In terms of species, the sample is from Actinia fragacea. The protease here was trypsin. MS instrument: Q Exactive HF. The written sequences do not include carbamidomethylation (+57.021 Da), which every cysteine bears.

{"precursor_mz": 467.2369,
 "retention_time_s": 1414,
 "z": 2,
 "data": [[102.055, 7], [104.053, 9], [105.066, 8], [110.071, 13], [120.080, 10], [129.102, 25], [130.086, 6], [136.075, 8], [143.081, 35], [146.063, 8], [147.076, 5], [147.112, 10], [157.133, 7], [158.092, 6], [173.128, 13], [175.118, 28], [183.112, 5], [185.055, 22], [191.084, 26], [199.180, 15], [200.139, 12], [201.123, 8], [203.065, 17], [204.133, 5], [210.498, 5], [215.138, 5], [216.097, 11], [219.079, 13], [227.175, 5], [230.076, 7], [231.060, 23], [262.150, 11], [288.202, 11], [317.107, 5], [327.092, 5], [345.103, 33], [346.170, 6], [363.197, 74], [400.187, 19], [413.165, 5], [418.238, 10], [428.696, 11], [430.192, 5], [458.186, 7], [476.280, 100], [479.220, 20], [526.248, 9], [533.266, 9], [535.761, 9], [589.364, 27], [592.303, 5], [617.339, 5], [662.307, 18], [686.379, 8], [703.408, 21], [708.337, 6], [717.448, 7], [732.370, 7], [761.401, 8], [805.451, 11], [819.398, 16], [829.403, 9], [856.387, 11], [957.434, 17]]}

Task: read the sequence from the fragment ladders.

The precursor, m/z 467.2369 with charge state 2+, has neutral mass 932.459 Da.

The y series goes from the C-terminus, and its starting value is water plus a proton (19.018):
y1 175.118: +156.100 = R
y2 262.150: +87.032 = S
y3 363.197: +101.047 = T
y4 476.280: +113.083 = L/I
y5 589.364: +113.084 = L/I
y6 703.408: +114.044 = N
Step from the last y ion to MH+: 230.06 = a gap consistent with D + D

In the b series, reading runs from the N-terminus and begins at a proton (1.007):
b2 231.060: +230.053 = a gap consistent with D + D
b3 345.103: +114.043 = N
b4 458.186: +113.083 = L/I

These steps get as far as [gap 230.053]NLLTSR, leaving the gaps open. Mass does not tell L from I, so L stands for either.

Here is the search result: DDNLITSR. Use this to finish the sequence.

230.053: DD, 230.054 by calculation
Peptide mass: 932.456 Da (calculated).

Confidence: almost certain
Annotated peaks: 158.092: y1-NH3 | 175.118: y1 | 199.180: int LI-CO | 203.065: a2 | 215.138: int IT | 227.175: int LI | 230.076: int DN | 231.060: b2 | 262.150: y2 | 317.107: a3 | 327.092: b3-H2O | 345.103: b3 | 346.170: y3-NH3 | 363.197: y3 | 430.192: a4 | 458.186: b4 | 476.280: y4 | 589.364: y5 | 686.379: y6-NH3 | 703.408: y6
Another precursor seems to contribute: SMLITGHEDGSVR (3+), giving 219.079: b2 | 418.238: y4 | 533.266: y5 | 662.307: y6 | 856.387: y8 | 957.434: y9